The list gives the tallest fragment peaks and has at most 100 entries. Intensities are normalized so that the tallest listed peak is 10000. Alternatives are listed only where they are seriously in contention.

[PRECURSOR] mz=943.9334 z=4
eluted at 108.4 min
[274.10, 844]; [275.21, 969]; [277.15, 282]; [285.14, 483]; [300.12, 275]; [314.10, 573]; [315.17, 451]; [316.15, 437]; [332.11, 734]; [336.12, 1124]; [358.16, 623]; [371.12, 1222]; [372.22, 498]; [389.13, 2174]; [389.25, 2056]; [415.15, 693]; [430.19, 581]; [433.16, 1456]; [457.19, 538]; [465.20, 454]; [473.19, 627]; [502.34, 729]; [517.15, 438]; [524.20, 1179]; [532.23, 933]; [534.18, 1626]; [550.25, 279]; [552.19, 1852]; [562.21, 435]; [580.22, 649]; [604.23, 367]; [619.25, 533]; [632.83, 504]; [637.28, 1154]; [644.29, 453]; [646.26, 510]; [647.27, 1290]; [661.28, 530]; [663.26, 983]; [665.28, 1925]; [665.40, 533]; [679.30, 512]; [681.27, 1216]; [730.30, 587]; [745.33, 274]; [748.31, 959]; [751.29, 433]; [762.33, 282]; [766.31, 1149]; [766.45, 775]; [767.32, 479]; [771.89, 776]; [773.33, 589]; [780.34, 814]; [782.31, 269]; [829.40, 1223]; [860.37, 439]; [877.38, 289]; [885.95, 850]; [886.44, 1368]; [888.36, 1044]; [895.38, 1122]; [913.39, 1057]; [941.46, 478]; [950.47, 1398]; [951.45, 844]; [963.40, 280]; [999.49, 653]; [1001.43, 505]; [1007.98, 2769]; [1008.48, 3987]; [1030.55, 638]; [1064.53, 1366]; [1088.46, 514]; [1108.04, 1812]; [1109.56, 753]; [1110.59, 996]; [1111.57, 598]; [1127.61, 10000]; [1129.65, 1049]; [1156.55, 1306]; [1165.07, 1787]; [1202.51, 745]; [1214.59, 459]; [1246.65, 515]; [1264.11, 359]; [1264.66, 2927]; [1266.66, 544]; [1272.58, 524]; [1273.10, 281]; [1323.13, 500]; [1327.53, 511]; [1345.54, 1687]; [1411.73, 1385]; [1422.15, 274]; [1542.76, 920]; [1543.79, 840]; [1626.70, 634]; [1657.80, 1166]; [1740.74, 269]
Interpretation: SEGDYITFTDTDVNSLDEIDMFHPTYTYINKK
How sure: 99%
Bond coverage: 23 of 31
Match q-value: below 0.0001
From protein: Nicotinate phosphoribosyltransferase (IGS65_005590, A0AAX1K0Z5)
Location: 372-403
Order taken from the database: S1-G3, T7-F8, T9-D12, T25-Y26
Assignments: 274.10 -> b3, 275.21 -> y2, 277.15 -> internal YI, 314.10 -> internal DTD-18, 315.17 -> internal NSL, 316.15 -> internal TDV, 332.11 -> internal DTD, 336.12 -> internal GDY, 358.16 -> internal LDE, 371.12 -> b4-18, 372.22 -> y3-17, 389.13 -> b4, 389.25 -> y3, 430.19 -> internal TDVN, 433.16 -> internal TDTD, 465.20 -> internal TFTD, 473.19 -> internal DEID, 502.34 -> y4, 524.20 -> a5, 534.18 -> b5-18, 552.19 -> b5, 632.83 -> y10^2, 637.28 -> a6, 647.27 -> b6-18, 665.28 -> b6, 665.40 -> y5, 748.31 -> b7-18, 766.45 -> y6, 771.89 -> y12^2, 829.40 -> y13^2, 885.95 -> y14^2, 886.44 -> y14^2 iso1, 895.38 -> b8-18, 913.39 -> b8, 941.46 -> y15-18^2, 950.47 -> y15^2, 1007.98 -> y16^2, 1008.48 -> y16^2 iso1, 1030.55 -> y8, 1064.53 -> y17^2, 1108.04 -> y18^2, 1110.59 -> y9-17, 1127.61 -> y9, 1156.55 -> y19-17^2, 1165.07 -> y19^2, 1214.59 -> y20^2, 1246.65 -> y10-18, 1264.66 -> y10, 1327.53 -> b12-18, 1345.54 -> b12, 1411.73 -> y11, 1422.15 -> y24-17^2, 1542.76 -> y12, 1657.80 -> y13, 1740.74 -> b16-18

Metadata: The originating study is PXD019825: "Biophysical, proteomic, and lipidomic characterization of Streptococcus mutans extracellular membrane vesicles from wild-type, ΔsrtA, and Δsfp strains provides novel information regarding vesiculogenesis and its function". The sample under study is from Streptococcus mutans serotype C. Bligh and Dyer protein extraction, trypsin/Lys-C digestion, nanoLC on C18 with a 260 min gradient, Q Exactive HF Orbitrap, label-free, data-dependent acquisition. Recorded for this sample: material: cytoplasmic membrane; medium: Terleckyj defined medium; genotype: sfp deletion. Protease for the digest: trypsin. Instrument = Q Exactive HF.